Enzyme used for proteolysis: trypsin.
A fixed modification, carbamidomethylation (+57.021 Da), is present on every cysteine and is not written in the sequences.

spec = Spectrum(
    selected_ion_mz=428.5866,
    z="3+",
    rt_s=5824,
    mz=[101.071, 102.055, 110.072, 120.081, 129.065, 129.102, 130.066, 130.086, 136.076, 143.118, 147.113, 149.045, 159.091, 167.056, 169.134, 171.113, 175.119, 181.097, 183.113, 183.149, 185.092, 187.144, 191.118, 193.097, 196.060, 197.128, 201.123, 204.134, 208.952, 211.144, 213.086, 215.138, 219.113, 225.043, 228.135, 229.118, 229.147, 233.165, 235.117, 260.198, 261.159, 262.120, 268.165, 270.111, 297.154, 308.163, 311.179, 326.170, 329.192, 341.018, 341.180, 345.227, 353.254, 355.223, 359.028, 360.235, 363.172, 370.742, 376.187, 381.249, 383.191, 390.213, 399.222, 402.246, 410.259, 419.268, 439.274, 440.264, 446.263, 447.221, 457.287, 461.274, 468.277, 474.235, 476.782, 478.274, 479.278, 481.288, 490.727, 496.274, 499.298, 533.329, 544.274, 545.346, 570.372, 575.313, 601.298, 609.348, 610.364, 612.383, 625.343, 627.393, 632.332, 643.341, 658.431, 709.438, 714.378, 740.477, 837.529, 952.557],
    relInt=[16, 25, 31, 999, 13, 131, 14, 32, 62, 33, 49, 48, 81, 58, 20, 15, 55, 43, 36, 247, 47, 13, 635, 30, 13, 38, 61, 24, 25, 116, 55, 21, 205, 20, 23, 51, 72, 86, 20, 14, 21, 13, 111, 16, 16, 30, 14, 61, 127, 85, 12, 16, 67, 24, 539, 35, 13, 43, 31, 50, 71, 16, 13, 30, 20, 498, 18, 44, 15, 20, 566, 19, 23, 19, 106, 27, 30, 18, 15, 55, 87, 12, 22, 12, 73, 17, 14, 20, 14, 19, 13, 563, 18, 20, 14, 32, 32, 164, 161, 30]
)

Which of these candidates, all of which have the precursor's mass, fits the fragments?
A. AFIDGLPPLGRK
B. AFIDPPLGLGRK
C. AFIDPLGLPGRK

C

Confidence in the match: 99%
Fragment matches:
imm(F)	120.08
y1-H2O	129.10
y1-NH3	130.09
int. LG-CO	143.12
y1	147.11
int. LG	171.11
int. PL-CO	183.15
int. DP-CO	185.09
a2	191.12
int. ID-CO	201.12
int. PL	211.14
int. DP	213.09
b2	219.11
int. ID	229.12
y4(2+)	229.15
int. FI-CO	233.17
int. FI	261.16
int. PLG	268.17
int. IDP	326.17
y3	360.24
y7(2+)	370.74
int. FID	376.19
int. PLGL	381.25
int. DPLG	383.19
y8(2+)	419.27
y4-H2O	439.27
y4-NH3	440.26
b4	447.22
y4	457.29
y9(2+)	476.78
y10(2+)	533.33
b5	544.27
y5	570.37
y6-NH3	610.36
y6	627.39
b7	714.38
y7	740.48
y8	837.53
y9	952.56